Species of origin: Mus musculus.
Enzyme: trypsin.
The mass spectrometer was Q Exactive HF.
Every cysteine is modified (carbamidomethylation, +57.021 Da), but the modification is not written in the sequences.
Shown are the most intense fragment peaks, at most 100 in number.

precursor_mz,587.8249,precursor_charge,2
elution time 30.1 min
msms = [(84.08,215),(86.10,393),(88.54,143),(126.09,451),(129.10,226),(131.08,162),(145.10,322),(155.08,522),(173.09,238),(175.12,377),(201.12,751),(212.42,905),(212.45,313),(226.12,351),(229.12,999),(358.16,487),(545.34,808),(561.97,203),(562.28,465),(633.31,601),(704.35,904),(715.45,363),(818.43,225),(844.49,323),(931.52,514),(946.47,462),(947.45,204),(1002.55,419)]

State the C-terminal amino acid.
Arginine [R].

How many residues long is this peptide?
Length: 11 residues.

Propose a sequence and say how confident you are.
ATASEK[Acetyl]GTVIR
Chance of being right: 99%

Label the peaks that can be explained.
y1 = 175.12, y5 = 545.34, y6 = 715.45, y7 = 844.49, y8 = 931.52, y9 = 1002.55, b2 = 173.09, b2-H2O = 155.08, b3-H2O = 226.12, a2 = 145.10, immonium L/I = 86.10, immonium K(ac)-NH3 = 126.09

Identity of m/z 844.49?
It is y7 at m/z 844.49: the last 7 residues (EKGTVIR), charge 1+.

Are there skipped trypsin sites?
Zero.

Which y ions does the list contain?
y1, y5, y6, y7, y8 and y9.

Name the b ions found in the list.
b2.